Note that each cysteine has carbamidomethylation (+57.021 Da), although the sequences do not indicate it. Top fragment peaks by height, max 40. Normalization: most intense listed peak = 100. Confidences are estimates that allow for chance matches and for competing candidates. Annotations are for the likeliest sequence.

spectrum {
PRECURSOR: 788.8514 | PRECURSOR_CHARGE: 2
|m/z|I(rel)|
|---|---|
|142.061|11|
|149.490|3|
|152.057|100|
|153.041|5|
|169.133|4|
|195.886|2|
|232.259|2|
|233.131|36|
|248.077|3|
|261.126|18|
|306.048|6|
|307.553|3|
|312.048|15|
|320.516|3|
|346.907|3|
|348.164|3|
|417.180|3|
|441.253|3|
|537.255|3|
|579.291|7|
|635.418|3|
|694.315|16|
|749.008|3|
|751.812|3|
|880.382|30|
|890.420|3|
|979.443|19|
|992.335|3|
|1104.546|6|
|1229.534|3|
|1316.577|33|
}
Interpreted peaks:
233.13  a2
261.13  b2
348.16  b3
417.18  b4-H2O
579.29  y5
694.32  y6
880.38  y8
979.44  y9
1229.53  y11
1316.58  y12
Top candidate: M(ox)ISSYVGEN(deam)GEFAR
Estimated confidence: 0.90
Elemental formula: C67H101N17O25S
Calculated monoisotopic mass: 1575.6875 Da
Precursor error: +0.5 ppm
Share of listed intensity explained: 48%
Protein match: Probable succinyl-CoA:3-ketoacid coenzyme A transferase, mitochondrial (C05C10.3, Q09450)
Protein positions: 108-121
Protein's organism: Caenorhabditis elegans

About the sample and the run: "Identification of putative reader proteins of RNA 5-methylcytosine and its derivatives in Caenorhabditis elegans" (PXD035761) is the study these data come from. Sample source (organism): Caenorhabditis elegans. Recorded for this sample: material: whole worm lysate, RNA bait pulldown; time: gravid adult; medium: NGM plates with E. coli HB101. The proteins underwent trypsin digestion. Note that the instrument was Q Exactive. Multiply charged fragments may be listed at their singly charged m/z, since the data were charge-deconvoluted.